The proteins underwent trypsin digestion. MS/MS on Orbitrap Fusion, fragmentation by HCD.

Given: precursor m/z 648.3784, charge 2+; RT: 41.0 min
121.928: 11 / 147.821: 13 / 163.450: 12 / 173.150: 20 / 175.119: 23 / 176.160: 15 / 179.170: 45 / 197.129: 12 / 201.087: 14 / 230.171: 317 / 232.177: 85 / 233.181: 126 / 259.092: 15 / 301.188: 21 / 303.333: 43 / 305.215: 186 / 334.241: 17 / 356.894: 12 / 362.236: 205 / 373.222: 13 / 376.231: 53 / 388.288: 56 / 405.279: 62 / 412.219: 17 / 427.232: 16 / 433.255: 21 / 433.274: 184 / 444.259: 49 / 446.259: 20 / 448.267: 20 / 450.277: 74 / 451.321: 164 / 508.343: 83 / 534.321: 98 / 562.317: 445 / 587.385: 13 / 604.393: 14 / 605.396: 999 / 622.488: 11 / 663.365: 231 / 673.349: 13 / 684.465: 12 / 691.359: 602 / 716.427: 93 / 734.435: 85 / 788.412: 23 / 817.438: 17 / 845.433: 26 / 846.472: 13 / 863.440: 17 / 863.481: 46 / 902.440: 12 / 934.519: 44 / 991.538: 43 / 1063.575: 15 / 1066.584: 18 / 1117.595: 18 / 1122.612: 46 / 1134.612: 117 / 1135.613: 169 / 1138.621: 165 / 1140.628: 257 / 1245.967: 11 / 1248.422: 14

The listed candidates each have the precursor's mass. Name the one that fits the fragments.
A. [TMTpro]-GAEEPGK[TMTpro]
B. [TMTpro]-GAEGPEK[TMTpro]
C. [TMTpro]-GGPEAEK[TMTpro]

Chosen: A ([TMTpro]-GAEEPGK[TMTpro]). Ion types: b and y; matched: 12 for A, 8 for B and 4 for C.

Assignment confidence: firm
Annotated peaks: internal AE (201.087), internal EE (259.092), whole tag (305.215), a1 (334.241), b1 (362.236), a2 (405.279), b2 (433.274), y1 (451.321), y2 (508.343), a3 (534.321), b3 (562.317), y3-H2O (587.385), y3 (605.396), a4 (663.365), b4-H2O (673.349), b4 (691.359), y4-H2O (716.427), y4 (734.435), b5 (788.412), a6 (817.438), b6 (845.433), y5 (863.481), y6 (934.519)